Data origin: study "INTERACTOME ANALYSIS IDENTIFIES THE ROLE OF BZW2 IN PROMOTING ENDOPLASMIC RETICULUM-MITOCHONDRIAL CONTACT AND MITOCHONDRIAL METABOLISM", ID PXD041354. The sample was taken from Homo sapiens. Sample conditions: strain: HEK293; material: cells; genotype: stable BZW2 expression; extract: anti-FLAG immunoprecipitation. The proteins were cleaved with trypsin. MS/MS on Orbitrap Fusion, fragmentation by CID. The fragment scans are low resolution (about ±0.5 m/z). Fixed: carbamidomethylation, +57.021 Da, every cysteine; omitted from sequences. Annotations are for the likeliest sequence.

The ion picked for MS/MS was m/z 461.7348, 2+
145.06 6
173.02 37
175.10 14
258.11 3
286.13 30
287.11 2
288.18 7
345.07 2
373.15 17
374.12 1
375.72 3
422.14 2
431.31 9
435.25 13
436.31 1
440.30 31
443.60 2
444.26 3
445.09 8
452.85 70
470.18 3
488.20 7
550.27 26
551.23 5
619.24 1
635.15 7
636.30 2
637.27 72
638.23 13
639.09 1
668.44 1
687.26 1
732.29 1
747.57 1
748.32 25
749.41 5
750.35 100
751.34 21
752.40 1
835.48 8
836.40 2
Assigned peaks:
* 175.10 = y1
* 288.18 = y2
* 435.25 = y3
* 550.27 = y4
* 637.27 = y5
* 750.35 = y6
* 375.72 = y6²⁺
* 173.02 = b1
* 286.13 = b2
* 373.15 = b3
* 488.20 = b4
* 635.15 = b5
* 748.32 = b6
* 470.18 = b4-H2O
* 145.06 = a1
* 258.11 = a2
* 452.85 = precursor-H2O²⁺
* 374.12 = b3 iso1
* 436.31 = y3 iso1
* 551.23 = y4 iso1
* 636.30 = b5 iso1
* 638.23 = y5 iso1
* 749.41 = b6 iso1
* 751.34 = y6 iso1
Top hit: [+43.0058]-ELSDFLR (90%)
Mass error: -0.6 ppm
Matched intensity: 86%
Bond coverage: 6 of 6
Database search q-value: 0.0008
Measured neutral mass: 921.455 Da
Residues whose order the peaks leave open: none